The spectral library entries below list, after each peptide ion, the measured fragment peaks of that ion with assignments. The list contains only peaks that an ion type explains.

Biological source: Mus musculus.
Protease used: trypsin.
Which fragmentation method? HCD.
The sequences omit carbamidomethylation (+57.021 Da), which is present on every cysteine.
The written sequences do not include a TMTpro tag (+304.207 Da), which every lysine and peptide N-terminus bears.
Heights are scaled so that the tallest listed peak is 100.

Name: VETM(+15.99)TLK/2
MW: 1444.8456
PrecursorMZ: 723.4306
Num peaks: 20
305.21 3 cleaved tag
376.29 6 a1
404.28 12 b1
451.32 8 y1
533.33 7 b2
564.40 5 y2
634.37 4 b3
665.45 5 y3
691.43 100 precursor-CH4SO++
714.43 3 precursor-H2O++
717.41 3 b4-CH4SO
748.49 3 y4-CH4SO
818.46 2 b5-CH4SO
849.54 4 y5-CH4SO
882.46 3 b5
913.54 5 y5
931.54 2 b6-CH4SO
978.58 6 y6-CH4SO
995.54 3 b6
1042.58 4 y6
Match confidence: 99%

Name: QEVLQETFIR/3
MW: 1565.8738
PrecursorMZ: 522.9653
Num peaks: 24
120.08 6 imm F
175.12 17 y1
242.15 9 LQ internal
271.18 3 y2-NH3
288.20 7 y2
305.21 5 cleaved tag
388.21 11 y6-H2O++
433.27 25 b1
435.27 9 y3
534.32 6 a2
536.32 27 y4
562.32 100 b2
633.39 9 a3
647.35 7 y5-H2O
661.38 87 b3
665.36 51 y5
774.47 23 b4
775.41 9 y6-H2O
776.39 21 y6-NH3
793.42 68 y6
888.49 3 y7-H2O
889.48 5 y7-NH3
902.53 3 b5
906.50 41 y7
Match confidence: 99%

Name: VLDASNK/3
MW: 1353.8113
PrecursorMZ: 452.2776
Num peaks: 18
141.07 3 AS-H2O internal
159.08 7 AS internal
202.08 5 SN internal
229.12 6 LD internal
305.21 25 cleaved tag
376.29 8 a1
404.28 53 b1
517.37 27 b2
548.34 15 y2-NH3
565.36 34 y2
632.39 100 b3
634.39 2 y3-H2O
635.37 7 y3-NH3
652.40 12 y3
675.44 3 a4
703.43 34 b4
772.45 10 b5-H2O
790.46 9 b5
Match confidence: 99%